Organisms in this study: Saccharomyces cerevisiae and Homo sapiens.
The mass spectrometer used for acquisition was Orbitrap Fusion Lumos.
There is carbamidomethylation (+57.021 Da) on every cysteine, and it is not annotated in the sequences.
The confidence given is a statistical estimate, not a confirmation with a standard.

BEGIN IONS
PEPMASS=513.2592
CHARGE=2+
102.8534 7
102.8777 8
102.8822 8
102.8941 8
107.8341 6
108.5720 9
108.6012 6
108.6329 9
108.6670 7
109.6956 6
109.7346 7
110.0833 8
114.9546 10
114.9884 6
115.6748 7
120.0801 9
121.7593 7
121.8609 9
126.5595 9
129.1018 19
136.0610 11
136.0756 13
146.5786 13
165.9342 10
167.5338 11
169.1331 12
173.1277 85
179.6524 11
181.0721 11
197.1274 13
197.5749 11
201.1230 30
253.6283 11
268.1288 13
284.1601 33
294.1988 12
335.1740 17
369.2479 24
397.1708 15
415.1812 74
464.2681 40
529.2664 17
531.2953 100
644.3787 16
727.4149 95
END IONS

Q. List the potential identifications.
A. {"SLT[+79.9663]LPVGMK": 0.95}

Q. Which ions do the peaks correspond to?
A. 335.1740 y3+ | 531.2953 y5+ | 644.3787 y6+ | 201.1230 b2+ | 129.1018 y1-H2O+ | 727.4149 y7-H3PO4+ | 284.1601 b3-H3PO4+ | 173.1277 a2+ | 464.2681 parent-H3PO4++ | 169.1331 internal PV-CO | 197.1274 internal PV

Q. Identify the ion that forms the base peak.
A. mz=531.2953; ion=y5+; description=the last 5 residues (PVGMK), charge 1+

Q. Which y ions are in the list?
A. y3, y5 and y6.